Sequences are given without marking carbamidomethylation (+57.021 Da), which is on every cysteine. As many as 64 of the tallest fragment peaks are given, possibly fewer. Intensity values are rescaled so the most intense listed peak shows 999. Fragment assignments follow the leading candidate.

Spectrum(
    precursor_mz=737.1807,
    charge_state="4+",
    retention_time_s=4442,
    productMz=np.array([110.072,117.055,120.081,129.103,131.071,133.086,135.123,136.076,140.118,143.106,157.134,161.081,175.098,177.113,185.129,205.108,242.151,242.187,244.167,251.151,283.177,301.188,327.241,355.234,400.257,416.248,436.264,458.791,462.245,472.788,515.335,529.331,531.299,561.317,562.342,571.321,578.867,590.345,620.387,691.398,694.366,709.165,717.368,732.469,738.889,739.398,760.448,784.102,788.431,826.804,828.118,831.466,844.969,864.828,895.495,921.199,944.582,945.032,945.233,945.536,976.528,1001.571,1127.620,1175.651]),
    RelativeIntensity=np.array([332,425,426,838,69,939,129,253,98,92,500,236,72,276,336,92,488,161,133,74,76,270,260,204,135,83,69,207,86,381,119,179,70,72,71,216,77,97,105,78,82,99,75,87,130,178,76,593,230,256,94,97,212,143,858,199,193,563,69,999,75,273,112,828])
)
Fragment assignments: Imm-H at 110.072, Imm-F at 120.081, y1-H2O at 129.103, Imm-Y at 136.076, a2 at 157.134, b2 at 185.129, b3 at 242.151, internal LK at 242.187, y2 at 244.167, internal HL at 251.151, y3-H2O at 283.177, y3 at 301.188, a4 at 327.241, b4 at 355.234, y4 at 400.257, internal PGGHL at 462.245, b10²⁺ at 472.788, b11²⁺ at 529.331, y5 at 531.299, internal PGGHLV at 561.317, b12²⁺ at 578.867, b13-H2O²⁺ at 620.387, y6 at 694.366, y12²⁺ at 738.889, y21³⁺ at 784.102, y13²⁺ at 788.431, y22³⁺ at 826.804, y14²⁺ at 844.969, y15²⁺ at 895.495, y25³⁺ at 921.199, b10 at 944.582, y16²⁺ at 945.032, y16²⁺ M+1 at 945.536, y17²⁺ at 1001.571, y21²⁺ at 1175.651
Shortlist:
1) LAGLLKPGGHLVTLVTLRFQHYMVGPK: 99%
Mods: none
Molecular formula: C138H225N37O32S
Calculated mass: 2944.6837 Da
Share of listed intensity explained: 71%
Backbone bonds with an ion: 16 of 26
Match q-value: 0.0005
From protein: Indolethylamine N-methyltransferase (Inmt, P40936)
Location: 184-210
Observed mass: 2944.694 Da
Residues whose order the peaks leave open: L1-A2, P7-H10, T16-H21, P26-K27

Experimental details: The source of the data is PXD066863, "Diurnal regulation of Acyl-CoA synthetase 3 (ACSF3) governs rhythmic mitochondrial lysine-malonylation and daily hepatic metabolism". Origin (species): Mus musculus. The study asks how the mitochondrial enzyme ACSF3 drives daily rhythms of protein lysine malonylation and hepatic metabolism. Livers from control shRNA and Acsf3 knockdown mice were collected around the clock, spiked with a common heavy SILAC liver reference, and malonylated peptides were enriched and quantified. Sample conditions: material: liver; genotype: Acsf3 knockdown (sh-Acsf3); time: 21 hour; extract: anti-malonyl-lysine antibody enrichment; spike-in: heavy SILAC liver reference mix. Proteins were cut into peptides with trypsin. MS instrument: Orbitrap Exploris 480 | fragmentation: HCD.